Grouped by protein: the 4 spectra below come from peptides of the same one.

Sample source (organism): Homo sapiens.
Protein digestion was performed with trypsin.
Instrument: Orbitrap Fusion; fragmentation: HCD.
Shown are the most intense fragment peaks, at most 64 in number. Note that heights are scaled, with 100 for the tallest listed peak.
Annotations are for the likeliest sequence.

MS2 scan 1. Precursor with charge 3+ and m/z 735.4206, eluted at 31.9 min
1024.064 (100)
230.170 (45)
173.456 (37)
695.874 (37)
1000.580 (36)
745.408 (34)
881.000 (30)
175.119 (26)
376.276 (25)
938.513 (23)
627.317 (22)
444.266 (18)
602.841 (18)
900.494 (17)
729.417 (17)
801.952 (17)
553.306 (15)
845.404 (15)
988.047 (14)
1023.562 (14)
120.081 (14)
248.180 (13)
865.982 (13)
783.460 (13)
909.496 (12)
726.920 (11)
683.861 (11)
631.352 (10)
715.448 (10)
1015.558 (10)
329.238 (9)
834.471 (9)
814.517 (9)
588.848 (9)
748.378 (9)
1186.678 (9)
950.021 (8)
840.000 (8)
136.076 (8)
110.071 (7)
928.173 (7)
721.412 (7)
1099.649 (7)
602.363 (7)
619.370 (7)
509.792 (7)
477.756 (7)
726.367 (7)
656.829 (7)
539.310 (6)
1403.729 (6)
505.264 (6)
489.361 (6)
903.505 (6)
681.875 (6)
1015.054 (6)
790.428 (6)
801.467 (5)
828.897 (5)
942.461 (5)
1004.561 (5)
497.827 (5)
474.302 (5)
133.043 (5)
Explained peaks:
175.119  y1 +R
474.302  y4 +SVL
602.363  y5 +Q
715.448  y6 +L
814.517  y7 +V
1000.580  y9 +GE
1099.649  y10 +V
1186.678  y11 +S
1403.729  y13 +GC[Carbamidomethyl]
881.000  y14^2 +K[TMT6plex]
938.513  y15^2 +D
329.238  b1 +[TMT6plex]-V
444.266  b2 +D
509.792  b5^2 +K[TMT6plex]GC[Carbamidomethyl]
553.306  b6^2 +S
602.841  b7^2 +V
631.352  b8^2 +G
695.874  b9^2 +E
745.408  b10^2 +V
801.952  b11^2 +L
865.982  b12^2 +Q
909.496  b13^2 +S
900.494  b13-18^2
950.021  b14-18^2
729.417  precursor-18^3
133.043  imm C(cam)
230.170  intact tag
Best match: [TMT6plex]-VDK[TMT6plex]GC[Carbamidomethyl]SVGEVLQSVLR (confidence 99%)

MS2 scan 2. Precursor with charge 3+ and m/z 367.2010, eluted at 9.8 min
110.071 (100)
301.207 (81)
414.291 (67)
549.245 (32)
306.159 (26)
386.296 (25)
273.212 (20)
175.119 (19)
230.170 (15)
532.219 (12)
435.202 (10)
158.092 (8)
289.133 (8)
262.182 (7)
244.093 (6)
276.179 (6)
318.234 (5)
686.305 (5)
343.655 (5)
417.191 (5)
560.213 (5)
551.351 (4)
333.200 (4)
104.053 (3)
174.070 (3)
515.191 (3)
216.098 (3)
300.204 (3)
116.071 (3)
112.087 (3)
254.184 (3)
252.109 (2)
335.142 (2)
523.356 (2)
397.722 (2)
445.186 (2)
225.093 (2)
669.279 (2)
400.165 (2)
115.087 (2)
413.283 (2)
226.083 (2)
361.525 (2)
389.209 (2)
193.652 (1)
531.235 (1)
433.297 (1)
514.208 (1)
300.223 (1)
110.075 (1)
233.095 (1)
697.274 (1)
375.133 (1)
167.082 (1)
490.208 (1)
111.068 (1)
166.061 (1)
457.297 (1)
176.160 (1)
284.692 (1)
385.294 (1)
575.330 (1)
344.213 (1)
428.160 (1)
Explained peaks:
175.119  y1 +R
306.159  y2 +M
435.202  y3 +E
549.245  y4 +N
686.305  y5 +H
343.655  y5^2
301.207  b1 +[TMT6plex]-A
414.291  b2 +I
551.351  b3 +H
276.179  b3^2
333.200  b4^2 +N
397.722  b5^2 +E
158.092  y1-17
289.133  y2-17
417.191  y3-18
531.235  y4-18
532.219  y4-17
669.279  y5-17
335.142  y5-17^2
389.209  b5-17^2
273.212  a1
386.296  a2
523.356  a3
361.525  precursor-17^3
216.098  int. NE-28
226.083  int. NE-18
244.093  int. NE
252.109  int. HN
375.133  int. NEM
104.053  imm M
110.071  imm H
112.087  imm R-17
230.170  intact tag
Best match: [TMT6plex]-AIHNEMR (confidence 99%)

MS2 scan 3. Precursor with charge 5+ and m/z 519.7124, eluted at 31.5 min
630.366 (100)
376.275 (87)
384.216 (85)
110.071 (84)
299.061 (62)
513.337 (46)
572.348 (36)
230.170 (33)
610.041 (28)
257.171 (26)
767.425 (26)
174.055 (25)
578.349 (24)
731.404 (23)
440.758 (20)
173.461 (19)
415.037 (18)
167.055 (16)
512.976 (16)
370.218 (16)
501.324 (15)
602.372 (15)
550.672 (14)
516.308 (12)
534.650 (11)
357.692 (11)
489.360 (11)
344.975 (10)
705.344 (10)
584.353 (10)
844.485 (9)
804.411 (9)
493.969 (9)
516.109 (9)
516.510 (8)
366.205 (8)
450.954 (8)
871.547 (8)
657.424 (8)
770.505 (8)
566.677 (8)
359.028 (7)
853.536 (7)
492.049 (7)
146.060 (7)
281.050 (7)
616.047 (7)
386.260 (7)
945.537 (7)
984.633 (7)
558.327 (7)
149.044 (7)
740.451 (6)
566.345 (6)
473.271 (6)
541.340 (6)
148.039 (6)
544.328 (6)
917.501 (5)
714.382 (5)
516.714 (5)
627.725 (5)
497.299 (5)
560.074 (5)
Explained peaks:
376.275  y1 +K[TMT6plex]
513.337  y2 +H
257.171  y2^2
731.404  y3 +W[Dioxidation]
366.205  y3^2
844.485  y4 +L
945.537  y5 +T
473.271  y5^2
558.327  y7^2 +GL
534.650  y9^3 +K[TMT6plex]E
572.348  y10^3 +I
610.041  y11^3 +I
501.324  b3 +[TMT6plex]-TLG
630.366  b4 +E
767.425  b5 +H
384.216  b5^2
440.758  b6^2 +I
497.299  b7^2 +I
450.954  b8^3 +K[TMT6plex]
740.451  b9^2 +E
493.969  b9^3
512.976  b10^3 +G
550.672  b11^3 +L
584.353  b12^3 +T
714.382  y3-17
357.692  y3-17^2
602.372  a4
516.109  precursor-18^5
516.308  precursor-17^5
544.328  int. K[TMT6plex]EG
110.071  imm H
230.170  intact tag
516.510  precursor-17^5 13C
516.714  precursor-17^5 13C2
Best match: [TMT6plex]-TLGEHIIK[TMT6plex]EGLTLW[Dioxidation]HK[TMT6plex] (confidence 90%)

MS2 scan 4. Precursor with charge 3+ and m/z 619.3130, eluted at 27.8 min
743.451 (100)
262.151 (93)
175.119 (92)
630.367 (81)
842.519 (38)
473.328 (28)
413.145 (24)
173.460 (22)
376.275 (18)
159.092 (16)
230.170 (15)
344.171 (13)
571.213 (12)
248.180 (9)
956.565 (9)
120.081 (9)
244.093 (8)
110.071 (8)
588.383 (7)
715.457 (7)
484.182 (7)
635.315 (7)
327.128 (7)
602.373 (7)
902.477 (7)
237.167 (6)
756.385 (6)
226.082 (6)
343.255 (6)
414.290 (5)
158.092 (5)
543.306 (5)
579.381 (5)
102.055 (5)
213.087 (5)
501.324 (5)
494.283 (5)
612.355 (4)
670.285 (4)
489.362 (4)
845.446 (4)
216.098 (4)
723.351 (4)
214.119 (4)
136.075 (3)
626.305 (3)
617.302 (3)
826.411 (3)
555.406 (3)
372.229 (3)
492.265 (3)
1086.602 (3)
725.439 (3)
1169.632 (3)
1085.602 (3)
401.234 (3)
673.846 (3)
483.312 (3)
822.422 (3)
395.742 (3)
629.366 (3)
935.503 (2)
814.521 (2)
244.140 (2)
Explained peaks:
175.119  y1 +R
262.151  y2 +S
413.145  y3 +C[Trioxidation]
484.182  y4 +A
571.213  y5 +S
670.285  y6 +V
343.255  b1 +[TMT6plex]-I
414.290  b2 +A
501.324  b3 +S
630.367  b4 +E
743.451  b5 +L
842.519  b6 +V
956.565  b7 +N
1085.602  b8 +E
158.092  y1-17
244.140  y2-18
327.128  y6-17^2
483.312  b3-18
612.355  b4-18
725.439  b5-18
1169.632  b9-17
473.328  a3
602.373  a4
715.457  a5
814.521  a6
214.119  int. VN
216.098  int. NE-28
226.082  int. NE-18
244.093  int. NE
102.055  imm E
230.170  intact tag
1086.602  b8 13C
Best match: [TMT6plex]-IASELVNETVSAC[Trioxidation]SR (confidence 90%)

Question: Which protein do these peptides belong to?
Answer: A-kinase anchor protein 3 (AKAP3, O75969).

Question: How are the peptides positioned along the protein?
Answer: IASELVNETVSACSR (174-188), TLGEHIIKEGLTLWHK (448-463), AIHNEMR (736-742), VDKGCSVGEVLQSVLR (811-826).

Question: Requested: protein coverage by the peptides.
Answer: Covered: 54 of 853 residues = 6%.